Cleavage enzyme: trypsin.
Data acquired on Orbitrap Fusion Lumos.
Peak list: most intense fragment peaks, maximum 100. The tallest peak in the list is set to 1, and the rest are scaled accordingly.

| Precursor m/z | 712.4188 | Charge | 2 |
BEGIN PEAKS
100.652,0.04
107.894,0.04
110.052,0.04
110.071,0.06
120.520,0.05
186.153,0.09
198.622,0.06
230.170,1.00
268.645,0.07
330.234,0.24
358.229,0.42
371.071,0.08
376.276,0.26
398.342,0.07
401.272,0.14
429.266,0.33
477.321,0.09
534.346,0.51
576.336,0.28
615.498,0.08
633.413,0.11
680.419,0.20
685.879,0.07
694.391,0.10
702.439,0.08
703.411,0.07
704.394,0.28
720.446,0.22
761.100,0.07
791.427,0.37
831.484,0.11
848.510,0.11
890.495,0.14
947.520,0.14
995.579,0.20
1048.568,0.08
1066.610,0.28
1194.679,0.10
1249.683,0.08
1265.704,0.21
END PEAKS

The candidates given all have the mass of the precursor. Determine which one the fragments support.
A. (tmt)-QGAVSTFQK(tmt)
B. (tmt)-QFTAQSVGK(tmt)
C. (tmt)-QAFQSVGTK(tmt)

C, i.e. (tmt)-QAFQSVGTK(tmt). Tally of matched b and y ions: 4 for A, 4 for B and 16 for C.

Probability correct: 99%
Annotation: 376.276: y1, 477.321: y2, 534.346: y3, 633.413: y4, 720.446: y5, 848.510: y6, 995.579: y7, 1066.610: y8, 358.229: b1, 429.266: b2, 576.336: b3, 704.394: b4, 791.427: b5, 890.495: b6, 947.520: b7, 1048.568: b8, 702.439: y5-18, 831.484: y6-17, 330.234: a1, 401.272: a2, 703.411: p-18^2, 230.170: whole tag